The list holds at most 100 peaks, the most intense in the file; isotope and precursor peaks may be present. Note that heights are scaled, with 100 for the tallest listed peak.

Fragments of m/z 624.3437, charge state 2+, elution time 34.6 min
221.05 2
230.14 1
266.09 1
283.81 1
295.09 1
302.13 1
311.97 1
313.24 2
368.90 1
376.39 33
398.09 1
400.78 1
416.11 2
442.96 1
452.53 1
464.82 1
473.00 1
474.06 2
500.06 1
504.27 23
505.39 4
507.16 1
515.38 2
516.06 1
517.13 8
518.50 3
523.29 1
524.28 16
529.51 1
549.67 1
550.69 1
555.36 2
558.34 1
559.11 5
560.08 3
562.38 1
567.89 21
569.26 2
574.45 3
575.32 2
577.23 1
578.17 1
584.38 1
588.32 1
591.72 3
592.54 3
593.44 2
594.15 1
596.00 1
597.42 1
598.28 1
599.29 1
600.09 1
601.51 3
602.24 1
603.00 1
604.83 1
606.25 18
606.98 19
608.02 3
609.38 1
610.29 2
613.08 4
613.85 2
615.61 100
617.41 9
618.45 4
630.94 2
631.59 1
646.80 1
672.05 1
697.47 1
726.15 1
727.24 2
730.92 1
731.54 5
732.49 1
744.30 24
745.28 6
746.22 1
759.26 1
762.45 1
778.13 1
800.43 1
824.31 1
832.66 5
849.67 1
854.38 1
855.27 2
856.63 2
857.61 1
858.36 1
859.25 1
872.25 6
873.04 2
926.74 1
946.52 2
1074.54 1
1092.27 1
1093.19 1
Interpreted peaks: 376.39 y1 | 504.27 y2 | 617.41 y3 | 731.54 y4 | 832.66 y5 | 946.52 y6 | 524.28 y7^2 | 567.89 y8^2 | 517.13 b5 | 744.30 b7 | 872.25 b8 | 613.08 b6-H2O | 727.24 b7-NH3 | 615.61 precursor-H2O^2 | 505.39 y2 iso1 | 618.45 y3 iso1 | 732.49 y4 iso1 | 745.28 b7 iso1
Peptide matches:
1. (ac)-ASTNTNLQK(tmt) | 99%
Modified residues: acetylation on the N-terminus and a TMT 6/10/11-plex tag on K9
Chemical formula: C49[13C]4H91N14[15N]O19
Error: +0.7 ppm
Matched intensity: 65%
Cleavages seen: 8 of 8
Taxon: Mus musculus
Observed mass: 1246.673 Da
Residues the ladder does not order: none

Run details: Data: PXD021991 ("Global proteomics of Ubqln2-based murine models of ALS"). Species listed for the study: Homo sapiens and Mus musculus. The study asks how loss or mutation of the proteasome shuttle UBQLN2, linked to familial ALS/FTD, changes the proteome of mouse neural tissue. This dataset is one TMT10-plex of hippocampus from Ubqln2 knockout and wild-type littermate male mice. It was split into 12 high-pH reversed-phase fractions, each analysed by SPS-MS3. Conditions of this sample: material: hippocampus; tmt channels: Ubqln2 knockout and wild type littermates mixed; method: TMT10-plex SPS-MS3, Orbitrap Fusion; fraction: 8. Digestion enzyme: trypsin. Fragmentation used: CID. The fragment scans are low resolution (about ±0.5 m/z).